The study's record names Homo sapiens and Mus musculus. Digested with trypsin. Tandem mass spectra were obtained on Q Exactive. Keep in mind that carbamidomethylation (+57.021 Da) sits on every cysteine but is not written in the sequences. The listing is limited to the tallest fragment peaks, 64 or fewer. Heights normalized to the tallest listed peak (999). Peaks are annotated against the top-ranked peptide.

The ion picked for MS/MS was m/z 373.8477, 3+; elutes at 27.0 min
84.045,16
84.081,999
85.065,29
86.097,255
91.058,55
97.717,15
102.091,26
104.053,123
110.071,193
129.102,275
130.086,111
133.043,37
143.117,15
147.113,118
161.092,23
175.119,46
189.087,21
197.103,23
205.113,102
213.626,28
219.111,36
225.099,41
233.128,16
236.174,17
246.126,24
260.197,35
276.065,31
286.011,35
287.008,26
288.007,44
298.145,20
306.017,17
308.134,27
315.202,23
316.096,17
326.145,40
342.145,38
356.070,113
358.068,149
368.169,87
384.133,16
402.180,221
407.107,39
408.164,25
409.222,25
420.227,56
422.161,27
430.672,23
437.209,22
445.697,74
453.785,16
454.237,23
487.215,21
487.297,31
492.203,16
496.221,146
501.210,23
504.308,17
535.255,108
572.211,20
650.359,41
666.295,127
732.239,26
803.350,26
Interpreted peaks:
84.081	K-NH3 immonium
86.097	L/I immonium
104.053	M immonium
110.071	H immonium
129.102	y(1)-H2O
130.086	y(1)-NH3
133.043	C(cam) immonium
147.113	y(1)
161.092	int TS-CO
189.087	int TS
197.103	int SH-CO
219.111	b(4)-NH3(2+)
225.099	int SH
260.197	y(2)
276.065	int DC
308.134	int TSH-H2O
326.145	int TSH
342.145	b(6)-NH3(2+)
368.169	p-NH3(3+)
384.133	int HMD
402.180	y(6)(2+)
407.107	int MDC
420.227	y(3)
422.161	b(7)-NH3(2+)
430.672	b(7)(2+)
437.209	b(4)-NH3
445.697	y(7)(2+)
454.237	b(4)
487.215	b(8)(2+)
496.221	y(8)(2+)
535.255	y(4)
666.295	y(5)
803.350	y(6)
Likeliest peptide: KTSHMDCIK
Certainty: 99%
Modified residues: only the fixed ones
Mass error: +0.0 ppm
Bond coverage: 8 of 8
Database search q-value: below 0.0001
Source protein: Serotransferrin (TF, Q29443)
Protein positions: 60-68
Taxon: Bos taurus
Precursor neutral mass: 1118.521 Da
Stretches of unproven order: none